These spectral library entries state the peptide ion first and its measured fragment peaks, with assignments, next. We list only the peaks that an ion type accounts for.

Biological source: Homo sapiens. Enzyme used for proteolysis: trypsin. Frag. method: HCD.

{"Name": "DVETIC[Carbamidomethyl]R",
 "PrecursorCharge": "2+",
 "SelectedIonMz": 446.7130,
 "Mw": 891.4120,
 "peak_list": {"175.119": [17.9, "y1+"],"187.107": [100.0, "a2+"],"215.102": [16.0, "b2+"],"318.122": [11.7, "y2-NH3+"],"335.149": [34.6, "y2+"],"344.145": [1.6, "b3+"],"549.281": [30.6, "y4+"],"660.312": [14.7, "y5-H2O+"],"678.322": [66.9, "y5+"]}}
ID confidence: 95%